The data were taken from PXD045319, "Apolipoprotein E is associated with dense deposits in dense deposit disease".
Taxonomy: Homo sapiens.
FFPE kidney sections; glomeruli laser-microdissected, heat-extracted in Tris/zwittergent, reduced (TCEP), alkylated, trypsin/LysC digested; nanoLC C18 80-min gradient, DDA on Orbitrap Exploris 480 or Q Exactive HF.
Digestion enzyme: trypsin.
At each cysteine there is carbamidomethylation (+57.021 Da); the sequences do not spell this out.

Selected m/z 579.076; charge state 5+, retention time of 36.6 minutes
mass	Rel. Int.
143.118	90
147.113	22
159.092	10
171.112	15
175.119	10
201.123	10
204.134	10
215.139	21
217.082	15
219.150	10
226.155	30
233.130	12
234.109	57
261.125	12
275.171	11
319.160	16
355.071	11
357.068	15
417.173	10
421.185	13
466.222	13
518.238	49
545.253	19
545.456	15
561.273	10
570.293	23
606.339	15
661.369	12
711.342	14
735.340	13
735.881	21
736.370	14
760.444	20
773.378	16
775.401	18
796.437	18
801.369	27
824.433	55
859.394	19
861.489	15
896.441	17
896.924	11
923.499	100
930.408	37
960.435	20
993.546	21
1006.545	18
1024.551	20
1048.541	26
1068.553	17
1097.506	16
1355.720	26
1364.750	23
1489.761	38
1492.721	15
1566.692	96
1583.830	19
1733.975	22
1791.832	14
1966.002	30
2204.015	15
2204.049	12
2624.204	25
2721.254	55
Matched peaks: 147.11 = y1+ +K, 204.13 = y2+ +G, 275.17 = y3+ +A, 859.39 = y9+, 960.44 = y10+ +T, 1097.51 = y11+ +H, 1566.69 = y15+, 1791.83 = y17+ +PK, 896.44 = y17++, 2204.02 = y20+ +PWE, 735.34 = y20+++, 2624.20 = y24+, 2721.25 = y25+ +P, 171.11 = b2+ +GL, 143.12 = a2+, 421.19 = internal PAHD, 518.24 = internal PPAHD, 159.09 = Imm-W
Possible sequences:
1. GLPPAHDPWEPKPDWAHTGSHSSEAGK (prob. 0.90)
Elemental formula: C129H183N37O40
Theoretical neutral mass: 2890.3423 Da
Intensity explained: 34%
Source protein: Na(+)/H(+) exchange regulatory cofactor NHE-RF2 (NHERF2, Q15599)
Organism: Homo sapiens
Order not shown by the fragments: G1-L2, P4-D7, P8-E10, P11-K12, P13-A16, G19-E24